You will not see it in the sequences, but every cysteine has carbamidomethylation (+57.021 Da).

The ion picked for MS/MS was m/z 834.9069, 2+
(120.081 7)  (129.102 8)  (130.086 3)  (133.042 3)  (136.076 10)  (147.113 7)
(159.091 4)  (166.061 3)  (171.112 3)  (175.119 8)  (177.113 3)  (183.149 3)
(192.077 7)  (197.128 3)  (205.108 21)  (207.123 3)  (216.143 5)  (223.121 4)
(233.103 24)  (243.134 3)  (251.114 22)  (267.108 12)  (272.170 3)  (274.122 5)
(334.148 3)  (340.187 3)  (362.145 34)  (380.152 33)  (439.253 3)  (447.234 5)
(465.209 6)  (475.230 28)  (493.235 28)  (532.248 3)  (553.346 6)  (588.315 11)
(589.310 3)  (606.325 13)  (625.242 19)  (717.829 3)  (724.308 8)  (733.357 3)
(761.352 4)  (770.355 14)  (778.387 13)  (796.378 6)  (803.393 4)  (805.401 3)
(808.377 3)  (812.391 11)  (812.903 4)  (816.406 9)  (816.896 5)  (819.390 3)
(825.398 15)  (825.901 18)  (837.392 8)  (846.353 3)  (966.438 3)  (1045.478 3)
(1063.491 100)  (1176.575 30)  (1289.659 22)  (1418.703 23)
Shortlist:
1. (+42.01)-AHEILPELVCCSAK (0.85)
Modified residues: acetylation on the N-terminus
Chemical formula: C71H117N19O23S2
Monoisotopic mass: 1667.8011 Da
Share of listed intensity explained: 72%
Backbone bonds with an ion: 11 of 13
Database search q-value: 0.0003
Ions assigned:
(120.081 7) [?]  (129.102 8) [y1-H2O]  (130.086 3) [y1-NH3]  (133.042 3) [immonium C(cam)]  (136.076 10) [?]  (147.113 7) [y1]
(159.091 4) [?]  (166.061 3) [?]  (171.112 3) [?]  (175.119 8) [?]  (177.113 3) [?]  (183.149 3) [?]
(192.077 7) [?]  (197.128 3) [?]  (205.108 21) [?]  (207.123 3) [?]  (216.143 5) [?]  (223.121 4) [a2]
(233.103 24) [b2-H2O]  (243.134 3) [internal EI]  (251.114 22) [b2]  (267.108 12) [internal HE]  (272.170 3) [?]  (274.122 5) [?]
(334.148 3) [?]  (340.187 3) [internal LPE]  (362.145 34) [b3-H2O]  (380.152 33) [b3]  (439.253 3) [internal PELV]  (447.234 5) [?]
(465.209 6) [y4]  (475.230 28) [b4-H2O]  (493.235 28) [b4]  (532.248 3) [y9²⁺]  (553.346 6) [?]  (588.315 11) [b5-H2O]
(589.310 3) [?]  (606.325 13) [b5]  (625.242 19) [y5]  (717.829 3) [?]  (724.308 8) [y6]  (733.357 3) [?]
(761.352 4) [?]  (770.355 14) [?]  (778.387 13) [y13²⁺]  (796.378 6) [?]  (803.393 4) [?]  (805.401 3) [?]
(808.377 3) [?]  (812.391 11) [?]  (812.903 4) [?]  (816.406 9) [?]  (816.896 5) [?]  (819.390 3) [y7-H2O]
(825.398 15) [?]  (825.901 18) [p-H2O²⁺]  (837.392 8) [y7]  (846.353 3) [?]  (966.438 3) [y8]  (1045.478 3) [y9-H2O]
(1063.491 100) [y9]  (1176.575 30) [y10]  (1289.659 22) [y11]  (1418.703 23) [y12]

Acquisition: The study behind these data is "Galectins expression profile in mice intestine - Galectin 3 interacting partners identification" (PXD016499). The biological source of the sample is Mus musculus. Jejunum enterocyte lysates (Triton X-100/NP40); lactose-agarose pull-down with on-bead trypsin/LysC digestion, or Gal3-His Ni-NTA pull-down, SDS-PAGE band, in-gel digestion, StageTip desalting; nanoLC-MS/MS on Q Exactive HF-X or Orbitrap Fusion. Sample details: strain: C57BL/6; material: jejunum enterocytes. The proteins had been digested by trypsin. Fragmented using HCD.